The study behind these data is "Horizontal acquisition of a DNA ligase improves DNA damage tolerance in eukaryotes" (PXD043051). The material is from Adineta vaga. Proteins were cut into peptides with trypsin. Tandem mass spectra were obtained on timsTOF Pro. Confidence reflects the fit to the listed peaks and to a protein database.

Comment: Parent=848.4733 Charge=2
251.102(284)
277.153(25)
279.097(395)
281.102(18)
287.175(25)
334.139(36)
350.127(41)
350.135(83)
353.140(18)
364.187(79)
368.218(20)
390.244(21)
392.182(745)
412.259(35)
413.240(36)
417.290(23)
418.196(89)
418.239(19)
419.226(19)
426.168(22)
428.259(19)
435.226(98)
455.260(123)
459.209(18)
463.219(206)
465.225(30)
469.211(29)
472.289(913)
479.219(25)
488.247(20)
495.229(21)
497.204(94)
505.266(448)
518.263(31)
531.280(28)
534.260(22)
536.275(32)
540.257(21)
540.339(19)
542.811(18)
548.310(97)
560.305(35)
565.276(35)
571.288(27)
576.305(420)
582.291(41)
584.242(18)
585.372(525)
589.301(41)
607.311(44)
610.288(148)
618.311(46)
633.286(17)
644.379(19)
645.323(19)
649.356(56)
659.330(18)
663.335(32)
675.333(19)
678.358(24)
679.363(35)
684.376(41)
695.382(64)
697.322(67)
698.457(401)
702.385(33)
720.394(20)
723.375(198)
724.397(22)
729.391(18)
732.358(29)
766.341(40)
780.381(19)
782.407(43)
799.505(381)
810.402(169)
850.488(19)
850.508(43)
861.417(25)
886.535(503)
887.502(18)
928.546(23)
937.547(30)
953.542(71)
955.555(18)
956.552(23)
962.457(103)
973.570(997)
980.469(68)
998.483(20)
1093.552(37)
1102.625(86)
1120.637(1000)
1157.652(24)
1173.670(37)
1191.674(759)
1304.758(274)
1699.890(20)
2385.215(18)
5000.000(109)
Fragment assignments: 472.289 y_4+ | 585.372 y_5+ | 698.457 y_6+ | 799.505 y_7+ | 886.535 y_8+ | 973.570 y_9+ | 1120.637 y_10+ | 1191.674 y_11+ | 1304.758 y_12+ | 279.097 b_2+ | 392.182 b_3+ | 505.266 b_4+ | 576.305 b_5+ | 723.375 b_6+ | 810.402 b_7+ | 998.483 b_9+ | 455.260 y_4-NH3+ | 955.555 y_9-H2O+ | 1102.625 y_10-H2O+ | 1173.670 y_11-H2O+ | 980.469 b_9-H2O+ | 1093.552 b_10-H2O+ | 251.102 a_2+ | 364.187 a_3+ | 548.310 a_5+ | 782.407 a_7+ | 277.153 internal YI | 419.226 internal IAFS
Putative peptide: DYIIAFSSTIIPTVR
Match confidence: 99%
Runners-up: nothing close
PTMs: none; Formula: C79H126N18O23; Theoretical neutral mass: 1694.9243 Da; Precursor error: +4.6 ppm; Backbone bonds with an ion: 10 of 14; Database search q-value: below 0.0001; Measured neutral mass: 1694.932 Da